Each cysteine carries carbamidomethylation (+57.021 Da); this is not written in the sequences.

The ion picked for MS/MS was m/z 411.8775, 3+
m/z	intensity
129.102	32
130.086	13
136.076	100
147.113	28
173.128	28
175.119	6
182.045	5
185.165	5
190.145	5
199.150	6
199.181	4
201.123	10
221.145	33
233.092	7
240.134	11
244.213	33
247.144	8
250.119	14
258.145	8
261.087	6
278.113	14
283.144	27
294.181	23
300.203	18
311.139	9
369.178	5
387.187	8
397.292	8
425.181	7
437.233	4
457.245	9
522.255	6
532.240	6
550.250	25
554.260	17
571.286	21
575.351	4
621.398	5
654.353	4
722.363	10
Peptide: KEEYINYFK, 99%
Calculated monoisotopic mass: 1232.6077 Da
Precursor mass error: +2.4 ppm
Matched intensity: 65%
Cleavages seen: 7 of 8
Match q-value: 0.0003
Source protein: HEAT repeat domain containing protein (EHI_124870, C4M981)
Protein positions: 205-213
Species: Entamoeba histolytica
Order not fixed by the main ion series: K1-E2
Ion assignments:
m/z 136.076: imm(Y)
m/z 129.102: y1-H2O
m/z 147.113: y1
m/z 283.144: internal YF-CO
m/z 550.250: b4
m/z 294.181: y2
m/z 571.286: y4
m/z 554.260: y4-NH3
m/z 250.119: internal NY-CO
m/z 278.113: internal NY
m/z 130.086: y1-NH3
m/z 240.134: b2-H2O
m/z 457.245: y3
m/z 311.139: internal YF
m/z 387.187: b3
m/z 258.145: b2
m/z 425.181: internal NYF
m/z 532.240: b4-H2O
m/z 522.255: a4
m/z 369.178: b3-H2O

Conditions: The material is from Entamoeba histolytica HM-1:IMSS. The sample: strain: HM-1:IMSS; material: trophozoites; genotype: HA-EhRacM overexpression; treatment: DSP crosslinking; medium: BIS medium; extract: anti-HA co-immunoprecipitation eluate. Proteolysis: trypsin. Data acquired on Orbitrap Fusion Lumos.